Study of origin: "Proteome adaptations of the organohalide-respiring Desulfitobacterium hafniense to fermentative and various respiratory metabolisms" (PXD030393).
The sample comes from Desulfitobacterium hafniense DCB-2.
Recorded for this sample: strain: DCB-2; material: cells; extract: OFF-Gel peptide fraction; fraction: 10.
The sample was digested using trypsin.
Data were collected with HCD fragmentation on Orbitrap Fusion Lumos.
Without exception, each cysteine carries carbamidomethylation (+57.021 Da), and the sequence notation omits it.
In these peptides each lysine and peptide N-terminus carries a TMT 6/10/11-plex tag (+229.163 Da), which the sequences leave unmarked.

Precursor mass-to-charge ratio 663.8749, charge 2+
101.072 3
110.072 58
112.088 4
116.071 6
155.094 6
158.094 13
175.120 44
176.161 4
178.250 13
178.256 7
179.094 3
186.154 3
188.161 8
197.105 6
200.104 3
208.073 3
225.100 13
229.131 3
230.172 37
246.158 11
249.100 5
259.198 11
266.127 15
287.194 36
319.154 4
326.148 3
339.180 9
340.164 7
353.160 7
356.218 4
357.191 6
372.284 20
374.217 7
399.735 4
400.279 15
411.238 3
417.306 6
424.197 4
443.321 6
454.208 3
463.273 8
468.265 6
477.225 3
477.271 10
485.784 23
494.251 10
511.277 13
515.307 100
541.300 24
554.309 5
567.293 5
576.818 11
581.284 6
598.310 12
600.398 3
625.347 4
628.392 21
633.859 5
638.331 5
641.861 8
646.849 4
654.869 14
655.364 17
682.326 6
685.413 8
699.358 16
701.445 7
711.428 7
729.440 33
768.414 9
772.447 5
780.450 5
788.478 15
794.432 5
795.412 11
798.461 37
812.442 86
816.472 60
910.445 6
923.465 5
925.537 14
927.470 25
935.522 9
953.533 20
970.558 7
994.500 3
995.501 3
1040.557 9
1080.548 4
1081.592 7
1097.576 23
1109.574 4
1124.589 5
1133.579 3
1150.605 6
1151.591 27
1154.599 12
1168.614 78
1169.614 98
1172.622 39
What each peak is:
mz,ion
175.12,y1 +R
246.16,y2 +A
374.22,y3 +Q
511.28,y4 +H
598.31,y5 +S
699.36,y6 +T
812.44,y7 +L
927.47,y8 +D
1040.56,y9 +I
287.19,b1 +G
400.28,b2 +I
515.31,b3 +D
628.39,b4 +L
729.44,b5 +T
816.47,b6 +S
953.53,b7 +H
477.27,b7++
1081.59,b8 +Q
541.30,b8++
576.82,b9++ +A
158.09,y1-NH3
229.13,y2-NH3
357.19,y3-NH3
494.25,y4-NH3
581.28,y5-NH3
682.33,y6-NH3
794.43,y7-H2O
795.41,y7-NH3
910.45,y8-NH3
711.43,b5-H2O
798.46,b6-H2O
935.52,b7-H2O
468.27,b7-H2O++
259.20,a1
372.28,a2
600.40,a4
701.45,a5
788.48,a6
925.54,a7
654.87,parent-H2O++
655.36,parent-NH3++
197.11,int. SH-CO
200.10,int. QA
225.10,int. SH
266.13,int. HQ
326.15,int. TSH
353.16,int. SHQ
424.20,int. SHQA
454.21,int. TSHQ
101.07,immonium Q
110.07,immonium H
112.09,immonium R-NH3
230.17,whole tag
Sequences that fit:
1. GIDLTSHQAR, probability 99%
Modifications: only the fixed ones
Chemical formula: C53[13C]4H96N17[15N]O18
Monoisotopic mass: 1325.7255 Da
Intensity explained: 65%
Protein match: Protein tyrosine phosphatase (Dhaf_4829, B8FZ72)
Position in protein: 56-65
Species: Desulfitobacterium hafniense
Neutral mass: 1325.735 Da